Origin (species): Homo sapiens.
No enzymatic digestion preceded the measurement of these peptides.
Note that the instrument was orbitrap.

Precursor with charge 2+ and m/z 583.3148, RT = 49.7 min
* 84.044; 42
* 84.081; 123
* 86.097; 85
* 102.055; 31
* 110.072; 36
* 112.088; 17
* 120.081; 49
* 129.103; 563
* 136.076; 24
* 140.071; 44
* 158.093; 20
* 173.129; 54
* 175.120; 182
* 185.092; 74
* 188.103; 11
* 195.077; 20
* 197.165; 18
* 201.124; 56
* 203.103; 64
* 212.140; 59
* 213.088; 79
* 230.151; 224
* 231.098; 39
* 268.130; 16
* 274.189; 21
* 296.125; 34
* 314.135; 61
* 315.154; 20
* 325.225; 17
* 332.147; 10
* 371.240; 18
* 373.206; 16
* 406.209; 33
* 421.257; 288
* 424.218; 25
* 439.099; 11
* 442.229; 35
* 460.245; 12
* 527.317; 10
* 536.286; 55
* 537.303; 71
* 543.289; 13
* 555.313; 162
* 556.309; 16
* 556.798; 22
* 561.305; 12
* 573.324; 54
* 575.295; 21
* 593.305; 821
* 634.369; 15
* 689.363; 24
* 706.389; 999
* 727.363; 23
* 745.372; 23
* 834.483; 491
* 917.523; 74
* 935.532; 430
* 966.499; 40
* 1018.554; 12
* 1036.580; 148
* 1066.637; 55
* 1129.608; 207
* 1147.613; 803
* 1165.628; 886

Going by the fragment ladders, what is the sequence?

With m/z 583.3148 and charge 2+, the precursor has a neutral mass of 1164.615 Da.

y ions: C-terminus first, starting mass water plus a proton (19.018):
y1 175.120: +156.102 = R
y2 274.189: +99.069 = V
y3 421.257: +147.068 = F
y4 536.286: +115.029 = D
y5 593.305: +57.019 = G
y6 706.389: +113.084 = L/I
y7 834.483: +128.094 = K
y8 935.532: +101.049 = T
y9 1036.580: +101.048 = T
What remains between the final y ion and the whole peptide (MH+)? 129.04 = E

b ladder from the N-terminus, baseline proton = 1.007:
b2 231.098: +230.091 = maybe E + T, or M + V; order not shown
b3 332.147: +101.049 = T
b4 460.245: +128.098 = K
b5 573.324: +113.079 = L/I
b7 745.372: +172.048 = maybe D + G; order not shown
Taking water and the last b ion from MH+ leaves 402.24 = a gap, not read here

Calculated mass 1164.614 Da; matched peptide ETTKLGDFVR. Telling L from I takes more than these masses.

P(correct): 99%
Fragment ions: 175.12: y1; 274.19: y2; 421.26: y3; 536.29: y4; 593.31: y5; 706.39: y6; 834.48: y7; 935.53: y8; 1036.58: y9; 231.10: b2; 332.15: b3; 460.25: b4; 573.32: b5; 745.37: b7; 158.09: y1-17; 575.30: y5-18; 689.36: y6-17; 917.52: y8-18; 213.09: b2-18; 314.14: b3-18; 442.23: b4-18; 555.31: b5-18; 727.36: b7-18; 102.06: a1; 203.10: a2; 1165.63: p; 212.14: internal-TK-18; 230.15: internal-TK; 84.04: immonium E-18; 84.08: immonium K-17; 86.10: immonium L/I; 112.09: immonium R-17; 120.08: immonium F